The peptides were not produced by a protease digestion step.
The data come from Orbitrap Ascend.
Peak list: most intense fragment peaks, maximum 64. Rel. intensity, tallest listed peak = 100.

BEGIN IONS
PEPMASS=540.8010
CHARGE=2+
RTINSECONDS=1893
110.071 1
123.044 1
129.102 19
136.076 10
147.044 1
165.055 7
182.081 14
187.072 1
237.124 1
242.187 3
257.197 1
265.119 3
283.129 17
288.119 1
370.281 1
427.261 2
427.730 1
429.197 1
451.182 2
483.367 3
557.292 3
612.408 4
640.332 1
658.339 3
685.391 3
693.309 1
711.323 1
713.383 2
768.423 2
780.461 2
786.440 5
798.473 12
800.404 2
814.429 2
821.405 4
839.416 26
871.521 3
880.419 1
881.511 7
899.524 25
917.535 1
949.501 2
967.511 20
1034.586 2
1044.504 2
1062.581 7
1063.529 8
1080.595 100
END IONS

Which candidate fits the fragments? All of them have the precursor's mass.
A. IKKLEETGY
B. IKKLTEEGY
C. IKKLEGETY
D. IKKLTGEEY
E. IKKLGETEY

Answer: C

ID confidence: confident, 99%
Peak labels:
* 136.076 = Y immonium
* 182.081 = y1
* 187.072 = internal EG
* 242.187 = b2
* 257.197 = internal KK
* 265.119 = y2-H2O
* 283.129 = y2
* 288.119 = internal GET
* 370.281 = b3
* 429.197 = internal LEGE
* 451.182 = y4-H2O
* 483.367 = b4
* 612.408 = b5
* 693.309 = y6-H2O
* 711.323 = y6
* 780.461 = b7-H2O
* 798.473 = b7
* 821.405 = y7-H2O
* 839.416 = y7
* 871.521 = a8
* 881.511 = b8-H2O
* 899.524 = b8
* 949.501 = y8-H2O
* 967.511 = y8
* 1080.595 = prec